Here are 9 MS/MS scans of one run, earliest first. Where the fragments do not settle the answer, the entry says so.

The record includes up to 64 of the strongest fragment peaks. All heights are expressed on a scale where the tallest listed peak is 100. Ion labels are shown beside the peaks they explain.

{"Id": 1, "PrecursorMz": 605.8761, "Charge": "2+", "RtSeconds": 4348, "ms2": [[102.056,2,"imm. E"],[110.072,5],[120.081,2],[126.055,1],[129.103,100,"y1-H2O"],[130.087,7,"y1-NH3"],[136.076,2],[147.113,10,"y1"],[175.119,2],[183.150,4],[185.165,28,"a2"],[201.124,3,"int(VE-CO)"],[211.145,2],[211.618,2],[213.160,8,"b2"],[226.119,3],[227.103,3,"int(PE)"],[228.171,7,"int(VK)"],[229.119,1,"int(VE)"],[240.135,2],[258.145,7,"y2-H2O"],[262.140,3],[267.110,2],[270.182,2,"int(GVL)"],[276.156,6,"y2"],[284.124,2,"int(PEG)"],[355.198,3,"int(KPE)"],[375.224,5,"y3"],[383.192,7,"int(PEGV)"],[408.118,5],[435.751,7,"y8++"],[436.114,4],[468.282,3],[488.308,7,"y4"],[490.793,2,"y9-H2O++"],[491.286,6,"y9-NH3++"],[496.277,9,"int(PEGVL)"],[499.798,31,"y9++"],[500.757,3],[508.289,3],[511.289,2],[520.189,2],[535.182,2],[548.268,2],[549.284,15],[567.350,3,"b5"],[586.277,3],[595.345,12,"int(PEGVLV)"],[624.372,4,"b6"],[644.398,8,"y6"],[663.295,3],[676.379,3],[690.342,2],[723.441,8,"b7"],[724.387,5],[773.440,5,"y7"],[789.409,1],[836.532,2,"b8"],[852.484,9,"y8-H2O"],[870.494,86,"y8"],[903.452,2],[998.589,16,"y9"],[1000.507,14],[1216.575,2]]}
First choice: LVKPEGVLVEK
How sure: 0.99
Molecular formula: C56H99N13O16 | Protein: Alpha-2-macroglobulin-like protein 1 (A2ML1, A8K2U0) | Protein positions: 902-912 | Organism: Homo sapiens | Precursor neutral mass: 1209.738 Da

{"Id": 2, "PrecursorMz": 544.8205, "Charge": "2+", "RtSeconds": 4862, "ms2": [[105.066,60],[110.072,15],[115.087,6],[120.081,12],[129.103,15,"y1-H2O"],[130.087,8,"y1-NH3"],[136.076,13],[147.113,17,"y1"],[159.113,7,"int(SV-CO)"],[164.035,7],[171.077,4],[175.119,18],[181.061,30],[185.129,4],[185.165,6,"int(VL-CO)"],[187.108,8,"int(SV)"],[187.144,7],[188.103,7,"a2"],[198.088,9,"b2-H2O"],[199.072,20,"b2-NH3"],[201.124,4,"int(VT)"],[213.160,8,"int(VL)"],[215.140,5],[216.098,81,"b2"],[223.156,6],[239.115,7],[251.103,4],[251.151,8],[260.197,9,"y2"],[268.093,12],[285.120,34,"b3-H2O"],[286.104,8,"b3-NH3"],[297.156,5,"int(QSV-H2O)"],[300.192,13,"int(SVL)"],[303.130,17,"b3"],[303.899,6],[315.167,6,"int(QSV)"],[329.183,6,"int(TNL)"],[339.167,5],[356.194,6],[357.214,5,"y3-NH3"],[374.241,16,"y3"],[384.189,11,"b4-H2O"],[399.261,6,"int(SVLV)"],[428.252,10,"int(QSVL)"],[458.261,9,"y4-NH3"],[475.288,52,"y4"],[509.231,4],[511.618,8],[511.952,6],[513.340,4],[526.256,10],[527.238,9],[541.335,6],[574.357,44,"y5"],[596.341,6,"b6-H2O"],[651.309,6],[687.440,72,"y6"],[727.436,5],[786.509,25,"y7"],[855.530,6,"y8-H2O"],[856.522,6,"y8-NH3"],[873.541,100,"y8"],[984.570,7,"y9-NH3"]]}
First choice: SQSVLVTNLK
How sure: 0.99
Molecular formula: C47H85N13O16 | Protein: Alpha-2-macroglobulin-like protein 1 (A2ML1, A8K2U0) | Protein positions: 1420-1429 | Organism: Homo sapiens | Precursor neutral mass: 1087.626 Da

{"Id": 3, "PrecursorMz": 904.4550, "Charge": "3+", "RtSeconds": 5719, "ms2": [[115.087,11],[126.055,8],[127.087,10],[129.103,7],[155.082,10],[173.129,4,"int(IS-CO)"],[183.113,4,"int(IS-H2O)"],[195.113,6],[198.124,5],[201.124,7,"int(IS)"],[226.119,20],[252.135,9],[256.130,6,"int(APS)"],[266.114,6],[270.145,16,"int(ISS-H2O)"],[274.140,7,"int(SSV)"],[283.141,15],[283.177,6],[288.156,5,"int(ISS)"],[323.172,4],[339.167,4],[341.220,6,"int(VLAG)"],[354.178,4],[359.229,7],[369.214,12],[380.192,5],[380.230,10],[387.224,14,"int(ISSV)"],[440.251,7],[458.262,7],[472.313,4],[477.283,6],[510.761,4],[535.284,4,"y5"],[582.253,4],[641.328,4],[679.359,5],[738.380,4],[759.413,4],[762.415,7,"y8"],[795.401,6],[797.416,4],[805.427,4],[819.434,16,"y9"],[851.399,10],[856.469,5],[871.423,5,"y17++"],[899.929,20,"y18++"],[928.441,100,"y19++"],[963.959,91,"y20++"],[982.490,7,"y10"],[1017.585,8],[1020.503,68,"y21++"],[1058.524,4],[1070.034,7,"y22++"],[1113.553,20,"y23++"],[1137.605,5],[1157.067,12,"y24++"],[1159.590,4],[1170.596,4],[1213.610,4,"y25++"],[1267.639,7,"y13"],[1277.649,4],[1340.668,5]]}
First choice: (+42.01)-SRISSVLAGGSC(+57.02)RAPSTYGGGLSVSSR
How sure: 0.99
Molecular formula: C111H187N37O40S | Protein: Keratin, type I cytoskeletal 16 (KRT16, P08779) | Protein positions: 29-55 | Organism: Homo sapiens | Precursor neutral mass: 2710.343 Da

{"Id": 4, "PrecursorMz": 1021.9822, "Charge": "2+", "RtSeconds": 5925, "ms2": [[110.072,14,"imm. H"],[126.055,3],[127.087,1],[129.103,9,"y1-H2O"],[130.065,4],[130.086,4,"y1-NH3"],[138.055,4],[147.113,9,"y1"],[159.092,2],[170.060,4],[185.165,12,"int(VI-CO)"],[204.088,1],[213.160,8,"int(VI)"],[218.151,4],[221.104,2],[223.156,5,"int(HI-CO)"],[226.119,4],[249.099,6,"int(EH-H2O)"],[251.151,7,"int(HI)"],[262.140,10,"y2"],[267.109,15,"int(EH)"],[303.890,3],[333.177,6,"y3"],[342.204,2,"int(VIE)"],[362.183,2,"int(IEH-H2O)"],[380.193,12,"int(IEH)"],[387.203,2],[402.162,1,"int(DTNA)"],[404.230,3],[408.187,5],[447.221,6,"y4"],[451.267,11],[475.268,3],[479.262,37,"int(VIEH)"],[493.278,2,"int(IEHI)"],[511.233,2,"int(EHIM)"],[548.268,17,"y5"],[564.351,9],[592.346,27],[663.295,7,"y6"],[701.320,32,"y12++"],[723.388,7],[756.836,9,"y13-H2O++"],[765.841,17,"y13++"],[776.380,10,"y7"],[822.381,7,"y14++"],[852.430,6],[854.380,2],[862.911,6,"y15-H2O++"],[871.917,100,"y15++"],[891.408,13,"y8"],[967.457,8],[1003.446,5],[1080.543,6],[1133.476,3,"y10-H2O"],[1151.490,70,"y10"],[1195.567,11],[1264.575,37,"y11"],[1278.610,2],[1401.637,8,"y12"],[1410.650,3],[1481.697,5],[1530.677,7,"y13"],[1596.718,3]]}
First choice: (+43.01)-EKVIEHIMEDLDTNADK
How sure: 0.85
Could also be: something else - 0.15
Molecular formula: C85H139N23O33S | Protein: Protein S100-A9 (S100A9, P06702) | Protein positions: 56-72 | Organism: Homo sapiens | Precursor neutral mass: 2041.950 Da

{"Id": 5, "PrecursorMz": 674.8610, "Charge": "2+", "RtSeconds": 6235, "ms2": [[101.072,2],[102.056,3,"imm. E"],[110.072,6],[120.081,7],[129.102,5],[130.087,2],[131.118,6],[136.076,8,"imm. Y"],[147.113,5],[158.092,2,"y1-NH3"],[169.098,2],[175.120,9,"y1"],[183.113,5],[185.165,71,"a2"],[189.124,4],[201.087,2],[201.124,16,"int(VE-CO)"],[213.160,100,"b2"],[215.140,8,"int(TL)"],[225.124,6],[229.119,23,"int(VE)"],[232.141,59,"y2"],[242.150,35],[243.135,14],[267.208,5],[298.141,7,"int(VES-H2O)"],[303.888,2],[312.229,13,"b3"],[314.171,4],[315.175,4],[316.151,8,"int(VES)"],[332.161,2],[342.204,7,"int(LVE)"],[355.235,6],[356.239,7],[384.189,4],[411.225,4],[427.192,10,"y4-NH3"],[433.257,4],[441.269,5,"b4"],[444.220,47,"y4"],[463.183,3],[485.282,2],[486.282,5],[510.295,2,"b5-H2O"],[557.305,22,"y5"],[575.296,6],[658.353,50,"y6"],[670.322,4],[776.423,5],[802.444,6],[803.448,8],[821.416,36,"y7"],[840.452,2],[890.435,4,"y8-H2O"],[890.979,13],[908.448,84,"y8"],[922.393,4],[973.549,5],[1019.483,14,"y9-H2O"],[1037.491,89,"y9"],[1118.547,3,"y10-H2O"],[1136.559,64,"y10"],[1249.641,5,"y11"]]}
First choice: VLVESYTLPDGR
How sure: 0.99
Molecular formula: C60H97N15O20 | Protein: Actin-related protein 2 (ACTR2, P61160) | Protein positions: 239-250 | Organism: Homo sapiens | Precursor neutral mass: 1347.707 Da

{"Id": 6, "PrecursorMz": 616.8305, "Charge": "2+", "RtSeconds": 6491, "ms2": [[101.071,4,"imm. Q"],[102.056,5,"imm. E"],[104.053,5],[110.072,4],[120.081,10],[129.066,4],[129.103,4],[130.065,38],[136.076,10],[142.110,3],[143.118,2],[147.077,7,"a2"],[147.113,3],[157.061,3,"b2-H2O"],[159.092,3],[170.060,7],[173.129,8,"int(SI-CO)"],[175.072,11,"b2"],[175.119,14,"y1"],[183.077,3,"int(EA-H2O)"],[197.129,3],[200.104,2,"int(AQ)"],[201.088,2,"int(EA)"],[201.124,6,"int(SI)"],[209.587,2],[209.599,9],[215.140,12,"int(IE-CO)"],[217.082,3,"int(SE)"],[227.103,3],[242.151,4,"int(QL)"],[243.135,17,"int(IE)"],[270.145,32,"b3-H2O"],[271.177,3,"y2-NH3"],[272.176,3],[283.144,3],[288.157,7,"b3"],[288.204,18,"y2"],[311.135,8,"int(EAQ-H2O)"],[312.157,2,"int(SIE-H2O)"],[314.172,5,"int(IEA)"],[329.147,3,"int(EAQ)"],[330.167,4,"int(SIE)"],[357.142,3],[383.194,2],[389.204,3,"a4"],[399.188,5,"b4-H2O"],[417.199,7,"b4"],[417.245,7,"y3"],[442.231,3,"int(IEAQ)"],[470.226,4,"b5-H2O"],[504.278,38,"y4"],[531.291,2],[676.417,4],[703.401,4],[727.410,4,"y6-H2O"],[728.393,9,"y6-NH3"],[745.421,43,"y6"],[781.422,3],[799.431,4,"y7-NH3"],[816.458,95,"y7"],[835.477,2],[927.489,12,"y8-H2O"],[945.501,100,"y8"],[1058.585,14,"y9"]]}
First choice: SSIEAQLSELR
How sure: 0.99
Molecular formula: C51H89N15O20 | Protein: Keratin, type I cytoskeletal 13 (KRT13, P13646) | Protein positions: 368-378 | Organism: Homo sapiens | Precursor neutral mass: 1231.646 Da

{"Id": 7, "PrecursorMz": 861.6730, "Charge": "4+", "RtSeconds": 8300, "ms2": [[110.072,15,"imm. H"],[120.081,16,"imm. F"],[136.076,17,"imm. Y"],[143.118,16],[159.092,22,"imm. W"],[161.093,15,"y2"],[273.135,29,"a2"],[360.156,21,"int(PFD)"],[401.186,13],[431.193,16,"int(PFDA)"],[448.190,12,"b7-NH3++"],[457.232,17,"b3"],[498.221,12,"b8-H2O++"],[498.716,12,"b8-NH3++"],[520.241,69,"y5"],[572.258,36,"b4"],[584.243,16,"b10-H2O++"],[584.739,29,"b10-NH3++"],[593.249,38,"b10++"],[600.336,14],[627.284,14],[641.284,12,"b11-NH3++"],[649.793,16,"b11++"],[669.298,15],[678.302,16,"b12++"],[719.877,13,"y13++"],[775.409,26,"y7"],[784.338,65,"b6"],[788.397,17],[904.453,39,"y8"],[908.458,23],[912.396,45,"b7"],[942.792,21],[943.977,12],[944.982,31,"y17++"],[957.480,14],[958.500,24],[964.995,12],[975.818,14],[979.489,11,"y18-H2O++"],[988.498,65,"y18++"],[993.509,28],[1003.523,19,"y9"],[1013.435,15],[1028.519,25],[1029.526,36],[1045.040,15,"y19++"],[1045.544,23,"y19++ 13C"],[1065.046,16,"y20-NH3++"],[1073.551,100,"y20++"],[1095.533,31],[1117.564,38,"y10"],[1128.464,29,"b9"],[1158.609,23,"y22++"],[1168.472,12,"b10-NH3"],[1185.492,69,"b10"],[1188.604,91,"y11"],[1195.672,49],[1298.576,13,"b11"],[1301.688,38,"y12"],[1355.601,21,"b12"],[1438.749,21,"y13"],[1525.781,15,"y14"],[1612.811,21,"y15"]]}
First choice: NWRDPDQTDGLGLSYLSSHIANVERVPFDAA
How sure: 0.99
Molecular formula: C151H227N43O50 | Protein: Gelsolin (GSN, P06396) | Protein positions: 395-425 | Organism: Homo sapiens | Precursor neutral mass: 3442.663 Da

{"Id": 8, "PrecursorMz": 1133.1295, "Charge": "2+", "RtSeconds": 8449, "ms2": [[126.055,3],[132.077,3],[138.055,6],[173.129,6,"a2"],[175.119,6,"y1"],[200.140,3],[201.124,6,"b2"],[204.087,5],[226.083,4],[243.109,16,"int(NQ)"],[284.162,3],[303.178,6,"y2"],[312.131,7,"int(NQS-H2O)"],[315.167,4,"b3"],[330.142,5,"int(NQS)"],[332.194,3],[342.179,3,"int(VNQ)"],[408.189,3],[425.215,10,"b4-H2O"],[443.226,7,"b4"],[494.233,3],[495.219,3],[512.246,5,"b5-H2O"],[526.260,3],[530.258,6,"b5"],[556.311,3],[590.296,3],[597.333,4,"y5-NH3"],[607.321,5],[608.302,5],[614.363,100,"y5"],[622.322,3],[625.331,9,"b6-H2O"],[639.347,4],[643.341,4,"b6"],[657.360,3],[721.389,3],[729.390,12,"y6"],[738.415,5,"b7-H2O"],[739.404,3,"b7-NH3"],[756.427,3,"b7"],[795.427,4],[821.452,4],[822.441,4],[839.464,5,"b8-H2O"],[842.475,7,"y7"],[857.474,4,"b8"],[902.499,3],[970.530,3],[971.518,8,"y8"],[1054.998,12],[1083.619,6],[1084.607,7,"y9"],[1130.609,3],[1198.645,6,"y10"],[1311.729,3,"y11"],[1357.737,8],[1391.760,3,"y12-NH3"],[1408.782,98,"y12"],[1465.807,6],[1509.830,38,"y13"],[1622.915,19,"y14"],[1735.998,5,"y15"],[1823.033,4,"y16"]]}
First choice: TVNQSLLTPLNLQ(+0.98)IDPTIQR
How sure: 0.70
Could also be: TVNQSLLTPLN(+0.98)LQIDPTIQR - 0.30
Protein: Keratin, type II cytoskeletal 6A (KRT6A, P02538) | Protein positions: 139-158 | Organism: Homo sapiens | Precursor neutral mass: 2264.244 Da

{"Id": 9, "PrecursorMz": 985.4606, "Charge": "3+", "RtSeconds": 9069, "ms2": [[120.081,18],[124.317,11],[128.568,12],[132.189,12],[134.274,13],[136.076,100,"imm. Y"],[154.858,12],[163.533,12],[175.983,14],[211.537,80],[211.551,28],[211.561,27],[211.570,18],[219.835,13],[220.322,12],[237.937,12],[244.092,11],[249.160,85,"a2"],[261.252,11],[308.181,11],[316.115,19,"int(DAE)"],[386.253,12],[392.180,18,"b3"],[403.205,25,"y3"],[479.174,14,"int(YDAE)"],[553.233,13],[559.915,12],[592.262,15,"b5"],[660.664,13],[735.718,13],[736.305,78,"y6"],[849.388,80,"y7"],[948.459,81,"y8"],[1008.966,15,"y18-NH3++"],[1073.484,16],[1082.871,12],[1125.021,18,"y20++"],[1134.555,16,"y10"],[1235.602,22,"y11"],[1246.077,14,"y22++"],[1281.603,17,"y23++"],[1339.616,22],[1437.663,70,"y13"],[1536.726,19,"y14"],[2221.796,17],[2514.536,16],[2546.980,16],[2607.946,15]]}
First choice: LYDAELSQMQTHVSDTSVVLSMDNNR picked at isotope +1
How sure: 0.90
Molecular formula: C122H197N35O46S2 | Protein: Keratin, type II cytoskeletal 4 (KRT4, P19013) | Protein positions: 275-300 | Organism: Homo sapiens | Precursor neutral mass: 2953.360 Da (M+1 peak)

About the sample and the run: The sample was taken from Homo sapiens. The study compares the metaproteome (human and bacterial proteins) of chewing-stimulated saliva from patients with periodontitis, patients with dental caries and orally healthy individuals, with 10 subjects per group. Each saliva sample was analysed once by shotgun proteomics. Sample conditions: material: stimulated saliva; extract: LysC and trypsin digest; method: nano-LC C18 reversed phase, Q Exactive HF, top12 DDA HCD. Which fragmentation method? HCD.